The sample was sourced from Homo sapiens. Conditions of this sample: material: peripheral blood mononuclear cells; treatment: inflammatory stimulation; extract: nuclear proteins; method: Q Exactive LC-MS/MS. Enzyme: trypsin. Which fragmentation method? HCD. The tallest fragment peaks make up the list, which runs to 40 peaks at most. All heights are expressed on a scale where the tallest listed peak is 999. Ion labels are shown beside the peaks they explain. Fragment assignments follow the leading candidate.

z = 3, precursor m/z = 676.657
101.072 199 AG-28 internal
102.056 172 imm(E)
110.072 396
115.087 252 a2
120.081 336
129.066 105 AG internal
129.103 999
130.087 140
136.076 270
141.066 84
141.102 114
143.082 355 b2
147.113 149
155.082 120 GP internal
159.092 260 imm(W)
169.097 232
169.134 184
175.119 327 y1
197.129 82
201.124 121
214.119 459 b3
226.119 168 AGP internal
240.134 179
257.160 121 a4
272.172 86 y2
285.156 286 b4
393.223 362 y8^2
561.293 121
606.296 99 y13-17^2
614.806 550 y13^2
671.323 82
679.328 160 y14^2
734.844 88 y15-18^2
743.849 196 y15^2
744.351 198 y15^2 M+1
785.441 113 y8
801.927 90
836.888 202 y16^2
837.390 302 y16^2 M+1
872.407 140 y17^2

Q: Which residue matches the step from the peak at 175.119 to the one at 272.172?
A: Peak-to-peak difference 97.053; matches proline (P), residue mass 97.053.

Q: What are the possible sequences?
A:
  AAAAAWEEPSSGN[+0.9840]GTARAGPR: 99%

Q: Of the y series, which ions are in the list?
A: y1, y2, y8, y13, y14, y15, y16 and y17.

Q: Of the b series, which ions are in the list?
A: b2, b3 and b4.

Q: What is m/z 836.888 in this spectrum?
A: The signal at m/z 836.888 is annotated y16^2: the last 16 residues (WEEPSSGNGTARAGPR), charge 2+.